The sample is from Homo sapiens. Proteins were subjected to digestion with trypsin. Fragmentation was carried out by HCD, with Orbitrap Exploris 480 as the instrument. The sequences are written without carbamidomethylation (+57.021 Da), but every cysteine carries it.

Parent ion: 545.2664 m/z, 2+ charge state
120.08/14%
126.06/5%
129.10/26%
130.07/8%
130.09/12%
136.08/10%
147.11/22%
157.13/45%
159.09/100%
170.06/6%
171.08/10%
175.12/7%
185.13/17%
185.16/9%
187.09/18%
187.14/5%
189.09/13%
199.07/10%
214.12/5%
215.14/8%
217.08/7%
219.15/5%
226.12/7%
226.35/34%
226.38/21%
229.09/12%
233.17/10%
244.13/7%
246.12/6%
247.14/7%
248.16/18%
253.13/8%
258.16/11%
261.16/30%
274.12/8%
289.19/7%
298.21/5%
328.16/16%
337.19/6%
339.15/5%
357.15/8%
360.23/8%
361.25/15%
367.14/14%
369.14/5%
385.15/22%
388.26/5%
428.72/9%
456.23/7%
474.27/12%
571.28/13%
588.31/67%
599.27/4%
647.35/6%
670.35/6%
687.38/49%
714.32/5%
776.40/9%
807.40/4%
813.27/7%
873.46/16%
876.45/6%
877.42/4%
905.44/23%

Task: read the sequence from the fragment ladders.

The precursor at m/z 545.2664 with charge 2+ has a neutral mass of 1088.518 Da.

Start at 19.018 (water plus a proton) and follow the y series from the C-terminus:
y1 147.11: +128.09 = K
y2 261.16: +114.05 = N
y3 360.23: +99.07 = V
y4 474.27: +114.04 = N
y5 588.31: +114.04 = N
y6 687.38: +99.07 = V
y7 873.46: +186.08 = W
Intact peptide (MH+) less the final y ion: 216.07 = a gap that may be D + T, or E + S (this step gives no order)

These steps get as far as [216.07]WVNNVNK, leaving the gaps open.

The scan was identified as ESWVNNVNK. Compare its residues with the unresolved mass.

ES weighs 216.075, for the gap of 216.07.
Its calculated mass is 1088.525 Da, and the precursor gives 1088.518.

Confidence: 90%
Assigned peaks: 129.10 (y(1)-H2O), 130.09 (y(1)-NH3), 147.11 (y(1)), 159.09 (W immonium), 189.09 (a(2)), 199.07 (b(2)-H2O), 214.12 (internal VN), 217.08 (b(2)), 229.09 (internal NN), 244.13 (y(2)-NH3), 246.12 (internal SW-CO), 261.16 (y(2)), 274.12 (internal SW), 328.16 (internal VNN), 360.23 (y(3)), 385.15 (b(3)-H2O), 428.72 (y(7)-NH3^2+), 474.27 (y(4)), 571.28 (y(5)-NH3), 588.31 (y(5)), 670.35 (y(6)-NH3), 687.38 (y(6)), 873.46 (y(7))